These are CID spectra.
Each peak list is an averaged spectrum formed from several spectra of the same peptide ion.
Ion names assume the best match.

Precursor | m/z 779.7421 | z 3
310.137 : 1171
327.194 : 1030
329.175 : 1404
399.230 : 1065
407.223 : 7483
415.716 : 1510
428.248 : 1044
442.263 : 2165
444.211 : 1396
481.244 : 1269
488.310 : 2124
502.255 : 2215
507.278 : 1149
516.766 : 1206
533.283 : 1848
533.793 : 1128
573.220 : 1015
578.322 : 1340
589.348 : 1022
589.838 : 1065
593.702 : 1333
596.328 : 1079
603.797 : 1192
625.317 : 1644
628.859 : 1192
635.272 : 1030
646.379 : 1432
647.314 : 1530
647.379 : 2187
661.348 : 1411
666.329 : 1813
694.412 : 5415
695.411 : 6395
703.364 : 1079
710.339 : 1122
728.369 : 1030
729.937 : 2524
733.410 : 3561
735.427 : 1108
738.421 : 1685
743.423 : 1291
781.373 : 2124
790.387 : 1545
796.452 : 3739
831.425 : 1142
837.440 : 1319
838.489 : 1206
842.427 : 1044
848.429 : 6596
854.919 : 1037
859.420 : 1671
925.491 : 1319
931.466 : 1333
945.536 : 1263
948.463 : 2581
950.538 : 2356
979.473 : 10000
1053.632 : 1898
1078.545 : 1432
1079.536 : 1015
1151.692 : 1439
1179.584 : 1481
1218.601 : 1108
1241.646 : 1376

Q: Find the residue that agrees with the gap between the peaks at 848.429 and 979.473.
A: Peak-to-peak difference 131.044; matches methionine (M), residue mass 131.040.

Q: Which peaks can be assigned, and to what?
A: {"979.47": "y9", "848.43": "y8", "796.45": "b8", "733.41": "y7", "948.46": "y19++", "502.26": "internal PASVF", "442.26": "b4", "488.31": "y4", "415.72": "y8-H2O++", "1179.58": "y11", "646.38": "y6", "1078.55": "y10", "329.18": "b3", "1241.65": "b13-H2O", "925.49": "b9-H2O", "481.24": "y9-H2O++", "831.43": "y8-NH3", "1218.60": "y12-H2O", "589.35": "y5", "1079.54": "y10 M+1"}

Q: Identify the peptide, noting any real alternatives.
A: QLSIPASVFSAGTVMDSGTVITR - almost certain, 99%